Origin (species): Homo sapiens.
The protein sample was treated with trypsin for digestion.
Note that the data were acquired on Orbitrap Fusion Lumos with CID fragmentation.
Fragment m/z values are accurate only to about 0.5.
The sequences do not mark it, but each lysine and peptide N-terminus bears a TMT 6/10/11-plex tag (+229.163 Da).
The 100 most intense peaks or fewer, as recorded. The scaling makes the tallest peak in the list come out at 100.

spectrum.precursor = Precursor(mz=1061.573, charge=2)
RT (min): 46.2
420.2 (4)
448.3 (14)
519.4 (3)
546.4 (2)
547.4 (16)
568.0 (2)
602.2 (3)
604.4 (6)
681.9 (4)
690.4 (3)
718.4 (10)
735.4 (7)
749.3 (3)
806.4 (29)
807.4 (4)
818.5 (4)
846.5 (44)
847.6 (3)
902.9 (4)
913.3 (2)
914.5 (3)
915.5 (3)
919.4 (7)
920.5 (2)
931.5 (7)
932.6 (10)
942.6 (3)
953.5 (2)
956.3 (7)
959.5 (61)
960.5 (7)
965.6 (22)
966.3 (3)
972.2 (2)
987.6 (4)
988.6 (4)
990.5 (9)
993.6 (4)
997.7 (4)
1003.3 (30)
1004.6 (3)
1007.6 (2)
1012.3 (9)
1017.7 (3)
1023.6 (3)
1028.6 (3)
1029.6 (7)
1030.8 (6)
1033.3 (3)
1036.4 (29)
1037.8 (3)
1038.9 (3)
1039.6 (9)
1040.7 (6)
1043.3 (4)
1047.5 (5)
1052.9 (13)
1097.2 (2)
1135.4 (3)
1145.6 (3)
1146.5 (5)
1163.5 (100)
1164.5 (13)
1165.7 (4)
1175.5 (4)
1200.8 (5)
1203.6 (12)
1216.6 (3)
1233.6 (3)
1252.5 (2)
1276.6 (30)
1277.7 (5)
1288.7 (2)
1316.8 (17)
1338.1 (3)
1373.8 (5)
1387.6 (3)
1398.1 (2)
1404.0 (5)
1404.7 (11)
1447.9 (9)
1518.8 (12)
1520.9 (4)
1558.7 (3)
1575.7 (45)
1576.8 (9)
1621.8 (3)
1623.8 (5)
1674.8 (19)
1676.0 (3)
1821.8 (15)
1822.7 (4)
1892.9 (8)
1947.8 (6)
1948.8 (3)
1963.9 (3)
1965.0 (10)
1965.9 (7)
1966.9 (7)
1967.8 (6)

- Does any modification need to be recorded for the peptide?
  No modification to report.

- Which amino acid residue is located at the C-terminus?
  Arginine, i.e. R.

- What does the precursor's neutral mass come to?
  2121.131 Da, which is the difference m/z − 1.00728 multiplied by 2.

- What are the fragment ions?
  1163.5 [y9]; 959.5 [b7]; 1575.7 [y13]; 846.5 [b6]; 1276.6 [y10]; 806.4 [y6]; 1674.8 [y14]; 1316.8 [b10]; 547.4 [b3]; 1821.8 [y15]; 448.3 [b2]; 1164.5 [y9 M+1]; 1518.8 [y12]; 1203.6 [b9]; 1404.7 [y11]; 718.4 [b5]; 1576.8 [y13 M+1]; 1039.6 [b8-NH3]; 919.4 [y7]; 960.5 [b7 M+1]; 931.5 [a7]; 604.4 [b4]; 1947.8 [b15]; 1040.7 [b8-NH3 M+1]; 1373.8 [b11]; 1146.5 [y9-NH3]; 1277.7 [y10 M+1]; 420.2 [a2]; 1822.7 [y15 M+1]; 818.5 [a6]; 1520.9 [b12]; 807.4 [y6 M+1]; 942.6 [b7-NH3]; 1621.8 [b13]; 1387.6 [y11-NH3]; 602.2 [y4]; 847.6 [b6 M+1]; 1558.7 [y13-NH3]; 1948.8 [b15 M+1]; 690.4 [a5]; 519.4 [a3]; 749.3 [y5]; 1145.6 [y9-H2O]; 1028.6 [a8]; 1676.0 [y14 M+1]; 1288.7 [a10]; 920.5 [y7 M+1]

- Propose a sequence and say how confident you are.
  #1 AFVGNQLPFIGFTYYR, almost certain, 99%

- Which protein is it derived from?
  Rho-associated protein kinase 2 (ROCK2, O75116), residues 402 to 417.

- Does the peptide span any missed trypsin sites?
  Zero missed sites.

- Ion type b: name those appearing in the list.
  b2, b3, b4, b5, b6, b7, b9, b10, b11, b12, b13 and b15.